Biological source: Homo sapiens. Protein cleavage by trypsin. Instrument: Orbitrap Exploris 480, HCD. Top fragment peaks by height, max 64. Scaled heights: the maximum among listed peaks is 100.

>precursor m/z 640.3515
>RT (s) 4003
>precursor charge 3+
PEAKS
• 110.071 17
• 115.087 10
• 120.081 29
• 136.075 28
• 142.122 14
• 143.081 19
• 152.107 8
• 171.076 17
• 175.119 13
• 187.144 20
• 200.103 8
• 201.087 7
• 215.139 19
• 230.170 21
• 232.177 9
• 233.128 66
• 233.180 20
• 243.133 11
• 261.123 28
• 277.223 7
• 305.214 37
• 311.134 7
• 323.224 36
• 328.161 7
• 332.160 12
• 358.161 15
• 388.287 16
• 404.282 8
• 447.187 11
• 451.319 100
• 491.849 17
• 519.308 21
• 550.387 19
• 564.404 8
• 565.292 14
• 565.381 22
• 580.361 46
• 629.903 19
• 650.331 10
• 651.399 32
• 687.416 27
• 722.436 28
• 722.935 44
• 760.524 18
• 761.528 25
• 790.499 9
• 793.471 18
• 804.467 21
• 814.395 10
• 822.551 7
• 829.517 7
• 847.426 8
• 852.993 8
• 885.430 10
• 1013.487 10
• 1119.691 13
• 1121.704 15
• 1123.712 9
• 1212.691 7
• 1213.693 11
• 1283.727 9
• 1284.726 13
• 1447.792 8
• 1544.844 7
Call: IEDLSQQAQLAAAEK[+304.2071]
Estimated probability: 0.99
Elemental formula: C76[13C]7H140N20[15N]2O29; Monoisotopic mass: 1918.0332 Da; From protein: Nascent polypeptide-associated complex subunit alpha (NACA, Q13765); Measured neutral mass: 1918.033 Da
Fragment ions: 451.319 = y1 | 580.361 = y2 | 651.399 = y3 | 722.436 = y4 | 793.471 = y5 | 243.133 = b2 | 358.161 = b3 | 814.395 = b7 | 885.430 = b8 | 1013.487 = b9 | 215.139 = a2 | 328.161 = internal QQA | 305.214 = intact tag